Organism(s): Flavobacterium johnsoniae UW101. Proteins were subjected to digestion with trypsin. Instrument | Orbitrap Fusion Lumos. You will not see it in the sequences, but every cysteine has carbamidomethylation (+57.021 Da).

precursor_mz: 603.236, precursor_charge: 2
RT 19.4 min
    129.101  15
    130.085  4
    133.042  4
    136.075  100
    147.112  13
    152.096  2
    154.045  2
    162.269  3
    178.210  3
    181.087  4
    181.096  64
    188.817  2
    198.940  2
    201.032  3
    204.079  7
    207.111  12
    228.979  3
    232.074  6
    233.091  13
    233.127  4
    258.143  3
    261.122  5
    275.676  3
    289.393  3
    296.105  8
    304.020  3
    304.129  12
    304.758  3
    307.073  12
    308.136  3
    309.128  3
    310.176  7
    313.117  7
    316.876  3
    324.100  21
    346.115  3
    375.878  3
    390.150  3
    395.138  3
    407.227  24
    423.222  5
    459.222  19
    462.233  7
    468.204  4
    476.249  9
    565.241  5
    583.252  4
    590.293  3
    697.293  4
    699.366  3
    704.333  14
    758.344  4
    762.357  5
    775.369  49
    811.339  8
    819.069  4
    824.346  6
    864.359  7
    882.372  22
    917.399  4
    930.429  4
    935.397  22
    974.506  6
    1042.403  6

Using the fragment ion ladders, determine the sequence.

The precursor, m/z 603.236 with charge state 2+, has neutral mass 1204.457 Da.

In the y series, reading runs from the C-terminus and begins at water plus a proton (19.018):
y1 147.112: +128.094 = K
y2 310.176: +163.064 = Y
y3 423.222: +113.046 = P(+15.99)
y4 583.252: +160.030 = C(+57.02)
y5 697.293: +114.041 = N
y6 811.339: +114.046 = N
y7 882.372: +71.033 = A
y8 1042.403: +160.031 = C(+57.02)
From the final y ion to the whole peptide (MH+): 163.06 = Y

The b series goes from the N-terminus, and its starting value is a proton (1.007):
b2 324.100: +323.093 = possibly C(+57.02) + Y (order not shown)
b3 395.138: +71.038 = A

The matched peptide is YCANNCP[+15.9949]YK, calculated mass 1204.464 Da.

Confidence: 90%
Annotation: y1-H2O at 129.101 | y1-NH3 at 130.085 | Imm-C(cam) at 133.042 | Imm-Y at 136.075 | y1 at 147.112 | a2 at 296.105 | y2 at 310.176 | b2 at 324.100 | CAN internal at 346.115 | b3 at 395.138 | y3 at 423.222 | y4-H2O at 565.241 | y4 at 583.252 | y5 at 697.293 | y6 at 811.339 | y7 at 882.372 | y8 at 1042.403